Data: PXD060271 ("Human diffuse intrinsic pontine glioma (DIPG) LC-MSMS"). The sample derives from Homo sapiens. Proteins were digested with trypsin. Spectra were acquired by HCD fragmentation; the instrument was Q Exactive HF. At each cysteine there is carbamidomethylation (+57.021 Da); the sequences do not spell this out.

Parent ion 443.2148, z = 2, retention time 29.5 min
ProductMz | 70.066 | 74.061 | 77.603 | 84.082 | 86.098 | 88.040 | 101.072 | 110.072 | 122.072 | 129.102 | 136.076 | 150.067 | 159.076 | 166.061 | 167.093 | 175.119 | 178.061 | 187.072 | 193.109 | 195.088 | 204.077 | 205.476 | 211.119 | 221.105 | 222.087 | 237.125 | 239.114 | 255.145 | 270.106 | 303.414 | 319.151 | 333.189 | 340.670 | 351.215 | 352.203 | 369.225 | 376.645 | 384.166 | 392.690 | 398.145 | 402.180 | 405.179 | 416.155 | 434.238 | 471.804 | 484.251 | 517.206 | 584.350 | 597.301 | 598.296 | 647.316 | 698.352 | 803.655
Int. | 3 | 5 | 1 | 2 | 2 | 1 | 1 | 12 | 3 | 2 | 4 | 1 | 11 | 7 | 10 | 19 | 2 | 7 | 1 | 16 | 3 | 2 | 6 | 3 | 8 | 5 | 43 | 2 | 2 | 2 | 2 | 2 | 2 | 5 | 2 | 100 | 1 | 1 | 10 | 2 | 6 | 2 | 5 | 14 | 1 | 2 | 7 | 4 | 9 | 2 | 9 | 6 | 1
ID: THYDPPR, 0.99
Modified residues: none | Chemical formula: C39H56N12O12 | Share of listed intensity explained: 64% | Bonds covered: 5 of 6 | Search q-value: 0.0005 | Precursor neutral mass: 884.415 Da | Order taken from the database: none
Explained peaks: P immonium (70.066), a1 (74.061), D immonium (88.040), H immonium (110.072), Y immonium (136.076), y1 (175.119), a2 (211.119), b2-H2O (221.105), b2 (239.114), y2-NH3 (255.145), y3-H2O (351.215), y3 (369.225), b3-H2O (384.166), y6^2 (392.690), b3 (402.180), HYD internal (416.155), y4 (484.251), b4 (517.206), y5 (647.316)